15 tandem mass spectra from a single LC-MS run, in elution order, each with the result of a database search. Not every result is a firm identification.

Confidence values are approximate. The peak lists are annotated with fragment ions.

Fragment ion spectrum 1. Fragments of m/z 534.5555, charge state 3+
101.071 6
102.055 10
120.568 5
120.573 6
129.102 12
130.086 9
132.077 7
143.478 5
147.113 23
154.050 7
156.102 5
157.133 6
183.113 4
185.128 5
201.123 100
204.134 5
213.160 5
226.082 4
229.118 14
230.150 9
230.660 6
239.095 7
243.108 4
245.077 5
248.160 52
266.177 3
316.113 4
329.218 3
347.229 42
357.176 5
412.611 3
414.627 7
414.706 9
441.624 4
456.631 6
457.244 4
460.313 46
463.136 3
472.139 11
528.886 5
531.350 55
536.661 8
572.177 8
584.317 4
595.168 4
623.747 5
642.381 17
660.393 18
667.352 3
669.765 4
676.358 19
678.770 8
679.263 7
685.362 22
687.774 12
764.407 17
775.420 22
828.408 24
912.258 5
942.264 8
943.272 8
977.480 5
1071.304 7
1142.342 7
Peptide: unknown
Precursor neutral mass: 1600.645 Da

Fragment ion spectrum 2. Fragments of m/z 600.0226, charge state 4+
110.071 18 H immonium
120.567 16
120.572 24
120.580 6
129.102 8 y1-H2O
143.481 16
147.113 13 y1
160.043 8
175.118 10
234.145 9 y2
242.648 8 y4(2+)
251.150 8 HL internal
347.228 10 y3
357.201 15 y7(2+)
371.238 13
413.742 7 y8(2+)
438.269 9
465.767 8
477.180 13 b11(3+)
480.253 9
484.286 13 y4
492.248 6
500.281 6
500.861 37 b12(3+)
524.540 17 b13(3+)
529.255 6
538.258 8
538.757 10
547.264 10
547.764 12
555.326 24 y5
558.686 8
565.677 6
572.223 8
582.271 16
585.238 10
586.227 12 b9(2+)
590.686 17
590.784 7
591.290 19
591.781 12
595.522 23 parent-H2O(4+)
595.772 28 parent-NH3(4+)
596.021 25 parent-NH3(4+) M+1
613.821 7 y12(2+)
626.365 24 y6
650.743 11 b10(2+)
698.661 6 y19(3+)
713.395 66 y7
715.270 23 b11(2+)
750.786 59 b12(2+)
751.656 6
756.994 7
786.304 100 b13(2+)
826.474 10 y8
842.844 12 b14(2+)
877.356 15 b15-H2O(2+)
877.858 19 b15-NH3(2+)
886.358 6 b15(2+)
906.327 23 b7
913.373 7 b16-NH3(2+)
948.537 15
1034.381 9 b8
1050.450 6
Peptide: [Carbamyl]-MEESRDDQHEEAALSAAHLSK
Confidence: 0.80
Also possible: n/a
Precursor neutral mass: 2396.061 Da

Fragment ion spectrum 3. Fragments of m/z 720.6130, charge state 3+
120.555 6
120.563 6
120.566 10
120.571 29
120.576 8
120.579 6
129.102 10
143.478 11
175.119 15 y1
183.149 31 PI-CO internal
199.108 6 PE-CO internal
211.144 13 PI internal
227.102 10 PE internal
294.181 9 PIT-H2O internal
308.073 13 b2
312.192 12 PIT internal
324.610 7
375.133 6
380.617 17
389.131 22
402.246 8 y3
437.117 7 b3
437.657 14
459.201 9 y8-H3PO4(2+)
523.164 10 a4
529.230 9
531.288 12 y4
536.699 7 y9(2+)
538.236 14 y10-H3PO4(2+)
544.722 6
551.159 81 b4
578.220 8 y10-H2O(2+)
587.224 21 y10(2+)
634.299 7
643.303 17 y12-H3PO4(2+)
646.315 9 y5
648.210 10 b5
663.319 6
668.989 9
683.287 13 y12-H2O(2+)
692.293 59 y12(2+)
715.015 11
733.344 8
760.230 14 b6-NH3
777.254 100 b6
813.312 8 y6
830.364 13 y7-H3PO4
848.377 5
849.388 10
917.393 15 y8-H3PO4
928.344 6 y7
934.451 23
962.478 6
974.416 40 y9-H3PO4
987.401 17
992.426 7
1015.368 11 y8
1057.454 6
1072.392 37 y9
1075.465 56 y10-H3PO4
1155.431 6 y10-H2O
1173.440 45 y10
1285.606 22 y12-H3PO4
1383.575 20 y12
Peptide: C[Carbamidomethyl]M[Oxidation]ENPEPITGSDS[Phospho]DENLR
Confidence: 0.80
Also possible: C[Carbamidomethyl]M[Oxidation]ENPEPITGS[Phospho]DSDENLR, 0.15
Precursor neutral mass: 2158.817 Da

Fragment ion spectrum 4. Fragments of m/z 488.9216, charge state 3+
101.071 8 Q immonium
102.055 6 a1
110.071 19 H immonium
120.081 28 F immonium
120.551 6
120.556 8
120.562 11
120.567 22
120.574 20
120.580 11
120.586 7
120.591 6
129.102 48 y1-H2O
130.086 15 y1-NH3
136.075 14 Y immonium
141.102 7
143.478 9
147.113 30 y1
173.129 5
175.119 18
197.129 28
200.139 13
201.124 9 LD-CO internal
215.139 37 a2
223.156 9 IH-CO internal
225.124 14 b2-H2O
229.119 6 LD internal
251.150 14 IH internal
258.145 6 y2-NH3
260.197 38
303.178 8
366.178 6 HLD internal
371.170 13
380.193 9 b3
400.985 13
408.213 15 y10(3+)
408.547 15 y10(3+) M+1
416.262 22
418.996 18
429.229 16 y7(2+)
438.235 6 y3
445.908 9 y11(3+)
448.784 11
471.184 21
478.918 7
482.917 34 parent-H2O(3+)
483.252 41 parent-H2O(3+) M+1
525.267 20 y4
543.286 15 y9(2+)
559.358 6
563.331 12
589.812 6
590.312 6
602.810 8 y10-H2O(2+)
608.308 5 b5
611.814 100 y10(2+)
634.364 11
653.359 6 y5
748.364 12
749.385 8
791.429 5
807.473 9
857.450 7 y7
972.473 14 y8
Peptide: [Acetyl]-SIHLDGFKSYQK
Confidence: 0.85
Also possible: n/a
Precursor mass error: +1.4 ppm | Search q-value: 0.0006 | Precursor neutral mass: 1463.743 Da

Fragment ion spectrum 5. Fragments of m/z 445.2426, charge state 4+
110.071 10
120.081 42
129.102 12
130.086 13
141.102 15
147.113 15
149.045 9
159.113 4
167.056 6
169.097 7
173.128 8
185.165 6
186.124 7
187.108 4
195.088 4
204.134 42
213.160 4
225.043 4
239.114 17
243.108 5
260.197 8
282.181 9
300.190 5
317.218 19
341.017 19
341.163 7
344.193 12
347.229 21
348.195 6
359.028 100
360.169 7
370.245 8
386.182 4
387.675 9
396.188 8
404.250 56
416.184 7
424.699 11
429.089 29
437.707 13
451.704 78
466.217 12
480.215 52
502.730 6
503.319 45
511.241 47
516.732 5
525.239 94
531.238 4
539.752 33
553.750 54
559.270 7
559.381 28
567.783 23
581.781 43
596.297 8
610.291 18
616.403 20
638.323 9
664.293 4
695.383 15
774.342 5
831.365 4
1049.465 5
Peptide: unidentified
Precursor neutral mass: 1776.941 Da

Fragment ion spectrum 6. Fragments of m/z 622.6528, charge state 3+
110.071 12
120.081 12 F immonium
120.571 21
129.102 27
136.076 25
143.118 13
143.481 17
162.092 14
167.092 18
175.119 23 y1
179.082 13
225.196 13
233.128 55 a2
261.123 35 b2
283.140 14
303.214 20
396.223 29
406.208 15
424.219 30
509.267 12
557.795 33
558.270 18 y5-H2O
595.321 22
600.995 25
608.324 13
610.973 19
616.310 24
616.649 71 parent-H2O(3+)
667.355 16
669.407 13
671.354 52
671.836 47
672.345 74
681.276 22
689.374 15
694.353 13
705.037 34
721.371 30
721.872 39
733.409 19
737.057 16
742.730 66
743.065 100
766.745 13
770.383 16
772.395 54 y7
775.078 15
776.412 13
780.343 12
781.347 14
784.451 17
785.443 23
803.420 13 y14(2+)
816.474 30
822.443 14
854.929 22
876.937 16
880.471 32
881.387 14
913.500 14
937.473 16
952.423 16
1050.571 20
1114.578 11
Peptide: [Acetyl]-AFTSRKTM[Oxidation]IPVSENAR
Confidence: 0.30
Also possible: n/a
Precursor neutral mass: 1864.937 Da

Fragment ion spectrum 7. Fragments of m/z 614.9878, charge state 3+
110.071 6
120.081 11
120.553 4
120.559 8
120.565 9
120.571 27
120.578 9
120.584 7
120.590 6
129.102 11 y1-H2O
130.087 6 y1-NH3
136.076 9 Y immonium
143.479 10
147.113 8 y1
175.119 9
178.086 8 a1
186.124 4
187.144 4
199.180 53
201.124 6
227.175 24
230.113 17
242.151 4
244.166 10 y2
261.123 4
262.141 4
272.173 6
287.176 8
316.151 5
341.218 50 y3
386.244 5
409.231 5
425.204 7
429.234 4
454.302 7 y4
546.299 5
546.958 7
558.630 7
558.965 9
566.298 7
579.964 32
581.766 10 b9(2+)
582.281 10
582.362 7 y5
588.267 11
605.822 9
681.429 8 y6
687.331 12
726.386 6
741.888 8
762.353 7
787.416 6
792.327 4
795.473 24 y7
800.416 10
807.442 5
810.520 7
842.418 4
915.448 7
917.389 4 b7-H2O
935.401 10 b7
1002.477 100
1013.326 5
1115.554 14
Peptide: [Acetyl]-YDEKEDLLNVQIPPK
Confidence: 0.75
Also possible: YDEK[Acetyl]EDLLNVQIPPK, 0.05
Precursor neutral mass: 1841.942 Da

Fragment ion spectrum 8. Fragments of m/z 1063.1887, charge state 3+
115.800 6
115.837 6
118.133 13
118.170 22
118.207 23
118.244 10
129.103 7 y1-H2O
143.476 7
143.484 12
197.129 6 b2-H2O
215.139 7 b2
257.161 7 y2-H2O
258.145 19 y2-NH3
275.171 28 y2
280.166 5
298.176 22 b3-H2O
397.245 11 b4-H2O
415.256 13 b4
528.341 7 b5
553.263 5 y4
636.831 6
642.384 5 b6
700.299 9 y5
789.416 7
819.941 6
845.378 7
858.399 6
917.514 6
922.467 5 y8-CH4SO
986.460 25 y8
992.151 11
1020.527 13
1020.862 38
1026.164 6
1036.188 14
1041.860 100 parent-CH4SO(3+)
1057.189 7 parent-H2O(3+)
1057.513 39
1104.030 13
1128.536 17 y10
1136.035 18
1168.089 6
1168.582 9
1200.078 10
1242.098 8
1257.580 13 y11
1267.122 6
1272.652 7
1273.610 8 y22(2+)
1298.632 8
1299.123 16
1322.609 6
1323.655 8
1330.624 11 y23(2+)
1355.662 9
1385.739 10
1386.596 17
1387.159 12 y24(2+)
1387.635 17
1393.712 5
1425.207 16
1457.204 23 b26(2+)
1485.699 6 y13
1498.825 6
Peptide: ITTVLNMKPEEILGM[Dioxidation]VEEAAGTKM[Oxidation]YDQK
Confidence: 0.20
Also possible: ITTVLNM[Dioxidation]KPEEILGMVEEAAGTKM[Oxidation]YDQK, 0.15
Precursor neutral mass: 3186.544 Da

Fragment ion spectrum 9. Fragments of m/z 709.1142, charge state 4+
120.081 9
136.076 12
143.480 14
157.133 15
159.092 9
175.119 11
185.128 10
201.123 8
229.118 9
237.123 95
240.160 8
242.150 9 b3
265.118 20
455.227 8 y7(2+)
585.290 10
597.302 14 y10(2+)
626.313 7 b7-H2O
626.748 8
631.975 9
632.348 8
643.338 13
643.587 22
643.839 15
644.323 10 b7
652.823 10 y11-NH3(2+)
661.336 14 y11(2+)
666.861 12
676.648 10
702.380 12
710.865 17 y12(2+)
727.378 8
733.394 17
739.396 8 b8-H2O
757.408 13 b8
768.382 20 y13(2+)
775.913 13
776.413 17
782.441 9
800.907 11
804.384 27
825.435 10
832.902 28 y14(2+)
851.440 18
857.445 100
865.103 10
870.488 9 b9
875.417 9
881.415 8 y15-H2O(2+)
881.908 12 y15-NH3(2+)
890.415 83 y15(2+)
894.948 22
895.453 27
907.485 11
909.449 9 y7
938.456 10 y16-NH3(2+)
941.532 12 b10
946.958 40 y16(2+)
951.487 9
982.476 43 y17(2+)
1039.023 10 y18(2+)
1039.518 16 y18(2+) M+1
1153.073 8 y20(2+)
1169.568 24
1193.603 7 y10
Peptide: AGLSSIDLLALDEDVQGQVSESH[Carbamidomethyl]KHK
Confidence: 0.20
Also possible: AGLSSIDLLALDEDVQGQVSESHKH[Carbamidomethyl]K, 0.20; AGLSSIDLLALDEDVQGQVSESHK[Carbamidomethyl]HK, 0.20; AGLSSIDLLALDEDVQGQVSE[Carbamidomethyl]SHKHK, 0.10
Precursor neutral mass: 2832.428 Da

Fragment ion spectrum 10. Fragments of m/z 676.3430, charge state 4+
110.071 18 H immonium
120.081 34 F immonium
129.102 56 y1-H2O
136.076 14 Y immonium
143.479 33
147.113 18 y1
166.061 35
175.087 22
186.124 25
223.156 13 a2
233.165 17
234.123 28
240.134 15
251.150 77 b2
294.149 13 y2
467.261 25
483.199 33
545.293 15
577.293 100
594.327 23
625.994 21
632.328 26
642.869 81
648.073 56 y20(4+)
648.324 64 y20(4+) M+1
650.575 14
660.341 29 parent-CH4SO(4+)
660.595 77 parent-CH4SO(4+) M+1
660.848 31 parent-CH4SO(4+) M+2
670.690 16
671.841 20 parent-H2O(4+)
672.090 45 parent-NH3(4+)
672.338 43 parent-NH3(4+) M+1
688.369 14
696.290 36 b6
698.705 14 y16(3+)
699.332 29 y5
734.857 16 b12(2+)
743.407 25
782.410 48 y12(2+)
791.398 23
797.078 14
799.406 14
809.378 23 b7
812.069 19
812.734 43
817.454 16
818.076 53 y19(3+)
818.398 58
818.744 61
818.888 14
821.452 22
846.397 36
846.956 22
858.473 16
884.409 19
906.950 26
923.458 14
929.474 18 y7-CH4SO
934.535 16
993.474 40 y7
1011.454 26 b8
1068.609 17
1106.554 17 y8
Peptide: IHQDDSLW[Oxidation]KSIEKLFFYEIM[Oxidation]K
Confidence: 0.90
Also possible: n/a
Precursor mass error: -1.2 ppm | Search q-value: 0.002 | Precursor neutral mass: 2701.343 Da

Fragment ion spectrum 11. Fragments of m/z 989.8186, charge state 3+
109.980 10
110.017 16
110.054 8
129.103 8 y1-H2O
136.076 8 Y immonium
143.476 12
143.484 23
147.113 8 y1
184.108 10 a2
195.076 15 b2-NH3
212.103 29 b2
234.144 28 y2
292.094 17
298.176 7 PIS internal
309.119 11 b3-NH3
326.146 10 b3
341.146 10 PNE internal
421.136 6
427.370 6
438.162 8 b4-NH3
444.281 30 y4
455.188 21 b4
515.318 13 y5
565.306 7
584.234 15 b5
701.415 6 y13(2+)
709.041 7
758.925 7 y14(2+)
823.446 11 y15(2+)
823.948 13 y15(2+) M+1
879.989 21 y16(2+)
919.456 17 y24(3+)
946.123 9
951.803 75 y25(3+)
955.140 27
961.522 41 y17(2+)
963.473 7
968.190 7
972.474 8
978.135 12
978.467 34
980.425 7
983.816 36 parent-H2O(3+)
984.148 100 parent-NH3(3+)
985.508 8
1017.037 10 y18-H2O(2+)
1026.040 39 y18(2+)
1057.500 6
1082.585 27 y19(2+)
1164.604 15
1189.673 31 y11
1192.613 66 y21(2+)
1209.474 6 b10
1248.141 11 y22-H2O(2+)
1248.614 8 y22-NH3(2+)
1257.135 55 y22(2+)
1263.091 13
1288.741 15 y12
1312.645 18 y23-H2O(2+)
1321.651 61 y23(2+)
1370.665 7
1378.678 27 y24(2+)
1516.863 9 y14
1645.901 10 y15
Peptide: NPNEEGM[Dioxidation]LEYIEDIVGTNRFVAPISK
Confidence: 0.85
Also possible: n/a
Precursor mass error: +0.3 ppm | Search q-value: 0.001 | Precursor neutral mass: 2966.434 Da

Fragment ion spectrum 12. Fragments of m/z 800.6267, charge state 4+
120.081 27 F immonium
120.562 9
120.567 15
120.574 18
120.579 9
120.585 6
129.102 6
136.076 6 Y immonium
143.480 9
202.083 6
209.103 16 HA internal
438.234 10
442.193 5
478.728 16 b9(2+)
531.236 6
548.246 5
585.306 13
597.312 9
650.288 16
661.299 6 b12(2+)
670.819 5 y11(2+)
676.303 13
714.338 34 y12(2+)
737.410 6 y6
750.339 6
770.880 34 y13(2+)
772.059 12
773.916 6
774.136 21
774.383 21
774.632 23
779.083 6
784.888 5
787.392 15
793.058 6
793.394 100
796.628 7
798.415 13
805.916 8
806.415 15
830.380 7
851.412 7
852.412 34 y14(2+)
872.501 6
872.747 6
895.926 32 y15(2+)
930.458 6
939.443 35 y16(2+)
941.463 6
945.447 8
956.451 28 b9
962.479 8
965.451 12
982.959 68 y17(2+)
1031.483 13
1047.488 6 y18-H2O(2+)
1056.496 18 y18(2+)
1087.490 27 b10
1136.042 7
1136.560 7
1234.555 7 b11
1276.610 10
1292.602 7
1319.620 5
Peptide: M[Oxidation]STLHALADMFSSSYLSQSLC[Carbamidomethyl]DTFASRR via the M+1 peak
Confidence: 0.85
Also possible: n/a
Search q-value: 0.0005 | Precursor neutral mass: 3198.478 Da (M+1 peak)

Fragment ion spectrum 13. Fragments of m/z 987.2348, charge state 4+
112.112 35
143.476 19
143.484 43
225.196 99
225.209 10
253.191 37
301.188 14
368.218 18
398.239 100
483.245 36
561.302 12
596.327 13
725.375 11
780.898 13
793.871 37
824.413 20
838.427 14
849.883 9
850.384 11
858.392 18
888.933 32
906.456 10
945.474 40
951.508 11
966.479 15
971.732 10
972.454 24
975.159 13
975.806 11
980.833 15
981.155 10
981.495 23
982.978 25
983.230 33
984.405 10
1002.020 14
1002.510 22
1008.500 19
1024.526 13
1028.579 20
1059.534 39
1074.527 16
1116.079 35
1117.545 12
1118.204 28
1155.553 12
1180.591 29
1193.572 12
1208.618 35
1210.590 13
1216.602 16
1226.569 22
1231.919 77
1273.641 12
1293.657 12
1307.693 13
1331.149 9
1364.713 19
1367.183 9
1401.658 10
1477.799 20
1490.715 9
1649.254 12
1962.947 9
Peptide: none found
Precursor neutral mass: 3944.910 Da

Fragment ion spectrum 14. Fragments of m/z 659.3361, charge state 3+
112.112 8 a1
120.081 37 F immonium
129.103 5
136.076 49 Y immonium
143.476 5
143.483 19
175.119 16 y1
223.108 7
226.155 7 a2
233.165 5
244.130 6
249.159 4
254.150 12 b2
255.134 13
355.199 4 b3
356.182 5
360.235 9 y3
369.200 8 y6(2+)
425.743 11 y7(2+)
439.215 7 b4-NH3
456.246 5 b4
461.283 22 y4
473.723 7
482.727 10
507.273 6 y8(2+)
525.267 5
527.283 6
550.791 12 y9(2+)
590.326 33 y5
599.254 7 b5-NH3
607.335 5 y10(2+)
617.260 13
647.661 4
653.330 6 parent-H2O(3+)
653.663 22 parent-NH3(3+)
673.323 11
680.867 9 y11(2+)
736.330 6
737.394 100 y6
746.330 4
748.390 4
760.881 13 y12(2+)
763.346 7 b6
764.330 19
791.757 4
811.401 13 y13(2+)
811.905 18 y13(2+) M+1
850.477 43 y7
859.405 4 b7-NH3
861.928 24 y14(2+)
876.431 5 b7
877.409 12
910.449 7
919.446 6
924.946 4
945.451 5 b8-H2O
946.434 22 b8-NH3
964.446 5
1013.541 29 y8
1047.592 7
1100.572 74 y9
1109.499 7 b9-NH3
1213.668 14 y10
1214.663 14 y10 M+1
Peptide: [Delta:H(2)C(2)]-INTTC[Carbamidomethyl]FISYIFETGKR
Confidence: 0.80
Also possible: n/a
Precursor neutral mass: 1974.986 Da

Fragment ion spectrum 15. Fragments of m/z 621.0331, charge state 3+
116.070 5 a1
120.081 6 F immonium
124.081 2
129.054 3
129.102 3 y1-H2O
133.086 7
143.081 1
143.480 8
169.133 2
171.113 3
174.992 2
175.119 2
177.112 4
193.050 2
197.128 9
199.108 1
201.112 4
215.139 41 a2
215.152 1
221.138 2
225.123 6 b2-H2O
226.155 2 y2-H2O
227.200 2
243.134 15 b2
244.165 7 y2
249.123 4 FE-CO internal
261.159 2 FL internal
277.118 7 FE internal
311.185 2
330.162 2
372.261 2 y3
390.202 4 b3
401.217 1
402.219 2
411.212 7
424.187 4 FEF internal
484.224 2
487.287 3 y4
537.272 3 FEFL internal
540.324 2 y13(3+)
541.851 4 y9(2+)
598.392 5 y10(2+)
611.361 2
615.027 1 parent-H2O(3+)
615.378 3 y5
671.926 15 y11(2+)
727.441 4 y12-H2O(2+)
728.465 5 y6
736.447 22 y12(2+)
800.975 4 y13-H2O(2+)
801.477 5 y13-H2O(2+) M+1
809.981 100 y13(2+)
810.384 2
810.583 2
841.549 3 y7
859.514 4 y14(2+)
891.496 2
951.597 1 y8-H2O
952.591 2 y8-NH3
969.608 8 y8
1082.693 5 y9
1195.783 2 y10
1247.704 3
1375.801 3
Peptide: [Acetyl]-TVFEFLIQLLKDKPK
Confidence: 0.85
Also possible: n/a
Precursor mass error: +0.8 ppm | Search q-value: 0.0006 | Precursor neutral mass: 1860.077 Da

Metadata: organism=Caenorhabditis elegans. Recombinant proteins cross-linked with 0.5 mM BS3, cross-linked bands excised from SDS-PAGE, in-gel trypsin digest; Vanquish Neo with 50 cm µPAC Neo column, 60 min gradient; Orbitrap Ascend DDA, stepped HCD. Experimental condition: treatment: BS3 cross-linking; dose: 0.5 mM BS3; extract: in-gel trypsin digest of cross-linked bands. Digestion was done with trypsin. MS/MS acquired on Orbitrap Ascend.